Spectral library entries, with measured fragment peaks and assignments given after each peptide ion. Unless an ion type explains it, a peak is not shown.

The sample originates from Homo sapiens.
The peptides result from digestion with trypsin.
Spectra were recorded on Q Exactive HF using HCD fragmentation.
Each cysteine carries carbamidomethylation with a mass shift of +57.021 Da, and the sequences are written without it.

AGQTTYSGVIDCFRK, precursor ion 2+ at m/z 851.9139
```text
120.080 = 19 = immonium F
129.065 = 19 = b2
129.102 = 51 = y1-H2O
136.074 = 33 = immonium Y
147.111 = 15 = y1
257.121 = 34 = b3
340.155 = 14 = b4-H2O
358.168 = 18 = b4
441.203 = 25 = b5-H2O
610.304 = 36 = y4
725.335 = 45 = y5
807.406 = 15 = y14-H2O²⁺
838.421 = 47 = y6
842.919 = 79 = precursor-H2O²⁺
937.477 = 14 = y7
961.452 = 31 = b10-NH3
994.514 = 55 = y8
1081.544 = 100 = y9
1244.612 = 89 = y10
1345.623 = 43 = y11
1446.667 = 27 = y12
```
Est. probability: 99%

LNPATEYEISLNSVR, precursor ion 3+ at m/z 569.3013
```text
136.076 = 45 = immonium Y
175.118 = 35 = y1
200.139 = 16 = a2
211.107 = 12 = b2-NH3
228.134 = 30 = b2
399.188 = 13 = internal-PATE
475.263 = 47 = y4
588.345 = 35 = y5
675.377 = 100 = y6
691.289 = 16 = internal-PATEYE
788.464 = 37 = y7
917.500 = 21 = y8
```
Est. probability: 90%